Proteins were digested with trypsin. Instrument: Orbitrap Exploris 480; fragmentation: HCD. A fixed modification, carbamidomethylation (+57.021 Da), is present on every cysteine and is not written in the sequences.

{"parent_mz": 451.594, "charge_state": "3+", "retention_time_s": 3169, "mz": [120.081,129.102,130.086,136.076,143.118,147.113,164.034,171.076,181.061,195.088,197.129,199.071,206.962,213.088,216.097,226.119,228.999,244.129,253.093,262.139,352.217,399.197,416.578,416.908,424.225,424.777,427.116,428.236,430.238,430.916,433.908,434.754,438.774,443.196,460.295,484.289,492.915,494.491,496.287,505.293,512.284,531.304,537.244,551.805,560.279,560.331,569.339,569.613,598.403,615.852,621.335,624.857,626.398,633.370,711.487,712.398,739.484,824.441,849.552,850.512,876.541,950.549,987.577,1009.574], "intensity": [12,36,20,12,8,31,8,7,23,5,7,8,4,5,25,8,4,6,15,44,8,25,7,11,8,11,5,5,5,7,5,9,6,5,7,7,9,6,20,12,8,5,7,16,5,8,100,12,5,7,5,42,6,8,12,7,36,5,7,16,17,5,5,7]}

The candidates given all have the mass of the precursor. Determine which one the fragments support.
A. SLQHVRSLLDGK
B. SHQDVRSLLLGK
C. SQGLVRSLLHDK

C, sequence SQGLVRSLLHDK.

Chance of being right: 99%
Peaks accounted for: 129.102 (y1-H2O) | 130.086 (y1-NH3) | 147.113 (y1) | 199.071 (b2-NH3) | 216.097 (b2) | 244.129 (y2-H2O) | 253.093 (int. HD) | 262.139 (y2) | 399.197 (y3) | 434.754 (y7++) | 484.289 (y8++) | 512.284 (y4) | 560.331 (y10-H2O++) | 569.339 (y10++) | 624.857 (y11-NH3++) | 633.370 (y11++) | 712.398 (y6) | 950.549 (y8-NH3)